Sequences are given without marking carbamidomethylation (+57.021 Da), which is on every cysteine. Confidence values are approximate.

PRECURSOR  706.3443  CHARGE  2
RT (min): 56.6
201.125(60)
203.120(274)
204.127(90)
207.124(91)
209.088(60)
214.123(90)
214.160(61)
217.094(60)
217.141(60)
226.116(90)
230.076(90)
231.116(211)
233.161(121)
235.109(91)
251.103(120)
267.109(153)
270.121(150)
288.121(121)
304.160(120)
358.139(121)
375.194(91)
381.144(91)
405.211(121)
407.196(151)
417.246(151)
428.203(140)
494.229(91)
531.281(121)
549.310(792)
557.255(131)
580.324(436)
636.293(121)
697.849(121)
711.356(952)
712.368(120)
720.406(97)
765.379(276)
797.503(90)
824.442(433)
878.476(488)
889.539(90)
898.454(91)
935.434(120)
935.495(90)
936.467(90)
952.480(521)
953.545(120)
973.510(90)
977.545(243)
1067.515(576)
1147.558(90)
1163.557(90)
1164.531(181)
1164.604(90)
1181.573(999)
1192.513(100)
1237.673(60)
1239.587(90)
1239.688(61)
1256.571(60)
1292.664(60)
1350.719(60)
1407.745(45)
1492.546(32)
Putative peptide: MVNDQLMYLER
Probability correct: 90%
Also possible: n/a
Modified residues: none
Precursor error: +7.4 ppm
Explained intensity: 40%
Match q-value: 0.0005
Observed mass: 1410.674 Da
Marked peaks:
201.125(60) "?"
203.120(274) "a2"
204.127(90) "?"
207.124(91) "?"
209.088(60) "?"
214.123(90) "?"
214.160(61) "?"
217.094(60) "?"
217.141(60) "?"
226.116(90) "?"
230.076(90) "?"
231.116(211) "b2"
233.161(121) "?"
235.109(91) "?"
251.103(120) "?"
267.109(153) "?"
270.121(150) "?"
288.121(121) "?"
304.160(120) "y2"
358.139(121) "?"
375.194(91) "?"
381.144(91) "?"
405.211(121) "?"
407.196(151) "?"
417.246(151) "y3"
428.203(140) "?"
494.229(91) "?"
531.281(121) "?"
549.310(792) "?"
557.255(131) "?"
580.324(436) "?"
636.293(121) "?"
697.849(121) "?"
711.356(952) "y5"
712.368(120) "?"
720.406(97) "?"
765.379(276) "?"
797.503(90) "?"
824.442(433) "y6"
878.476(488) "?"
889.539(90) "?"
898.454(91) "?"
935.434(120) "?"
935.495(90) "?"
936.467(90) "?"
952.480(521) "y7"
953.545(120) "?"
973.510(90) "?"
977.545(243) "?"
1067.515(576) "y8"
1147.558(90) "?"
1163.557(90) "y9-H2O"
1164.531(181) "y9-NH3"
1164.604(90) "?"
1181.573(999) "y9"
1192.513(100) "?"
1237.673(60) "?"
1239.587(90) "?"
1239.688(61) "?"
1256.571(60) "?"
1292.664(60) "?"
1350.719(60) "?"
1407.745(45) "?"
1492.546(32) "?"

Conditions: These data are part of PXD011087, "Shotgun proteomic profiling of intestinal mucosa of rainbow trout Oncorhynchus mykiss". The origin of the sample is Oncorhynchus mykiss. Posterior intestinal mucosa scraped, pooled from 3 fish, lysed in urea/thiourea/CHAPS buffer, FASP digestion with trypsin/Lys-C, iRT peptides spiked; microflow C18 LC on TripleTOF 5600+, information-dependent acquisition (Top-40) for library, SWATH for quantification. Sample details: material: posterior intestinal mucosa; treatment: Yersinia ruckeri biotype 2 (A7959-11) bath exposure; time: 3 days post exposure; extract: FASP tryptic digest. Digestion protease: trypsin. Data acquired on TripleTOF 5600.